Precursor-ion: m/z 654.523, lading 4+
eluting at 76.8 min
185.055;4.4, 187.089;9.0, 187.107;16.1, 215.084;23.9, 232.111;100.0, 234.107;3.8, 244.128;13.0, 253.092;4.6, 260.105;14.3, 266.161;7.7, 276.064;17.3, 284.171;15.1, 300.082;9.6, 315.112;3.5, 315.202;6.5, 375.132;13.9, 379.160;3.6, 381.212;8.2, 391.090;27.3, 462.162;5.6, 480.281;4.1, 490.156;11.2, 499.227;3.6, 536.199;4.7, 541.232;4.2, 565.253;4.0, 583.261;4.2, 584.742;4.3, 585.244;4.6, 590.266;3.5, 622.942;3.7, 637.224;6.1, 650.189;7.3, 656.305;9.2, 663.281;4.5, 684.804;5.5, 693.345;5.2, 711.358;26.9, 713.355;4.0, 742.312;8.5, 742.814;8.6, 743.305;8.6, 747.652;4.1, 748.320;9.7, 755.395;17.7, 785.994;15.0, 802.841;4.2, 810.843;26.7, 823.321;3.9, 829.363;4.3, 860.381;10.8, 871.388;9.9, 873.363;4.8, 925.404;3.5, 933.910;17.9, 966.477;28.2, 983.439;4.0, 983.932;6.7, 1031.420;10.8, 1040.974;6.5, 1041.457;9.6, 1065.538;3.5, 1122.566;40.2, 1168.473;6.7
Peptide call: C(+57.02)VDC(+57.02)DVFVHDSLHC(+57.02)C(+57.02)PGC(+57.02)IHK (confidence 99%)
Modifications: carbamidomethylation on C1, carbamidomethylation on C4, carbamidomethylation on C14, carbamidomethylation on C15 and carbamidomethylation on C18; Theoretical neutral mass: 2614.0644 Da; Observed mass: 2614.063 Da
Matched peaks:
ion	m/z
a2	232.111
internal HD	253.092
b2	260.105
y2-H2O	266.161
internal DC(+57.02)	276.064
y2	284.171
internal C(+57.02)PG	315.112
b3	375.132
internal DC(+57.02)D	391.090
internal VDC(+57.02)D	490.156
internal FVHD	499.227
internal PGC(+57.02)IH	565.253
y9++	584.742
y9++ isotope	585.244
y15+++	622.942
b5	650.189
y11++	684.804
y6	711.358
y12++	742.312
y12++ isotope	742.814
y18+++	747.652
y19+++	785.994
y13++	810.843
y14++	860.381
y7	871.388
y15-NH3++	925.404
y15++	933.910
y16++	983.439
y16++ isotope	983.932
y8	1031.420
y9	1168.473

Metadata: Biological source: Homo sapiens. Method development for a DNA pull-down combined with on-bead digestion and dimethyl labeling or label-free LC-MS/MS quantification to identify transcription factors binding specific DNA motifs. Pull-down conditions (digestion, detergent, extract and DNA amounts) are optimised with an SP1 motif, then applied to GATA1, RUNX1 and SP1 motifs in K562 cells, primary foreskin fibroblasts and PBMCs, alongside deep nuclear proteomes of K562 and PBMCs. Sample details: strain: K562; treatment: none (nuclear proteome); extract: nuclear extract, FASP digest; method: label-free, SAX fractionation; fraction: SAX pH 6. The technique used to fragment the peptides was HCD.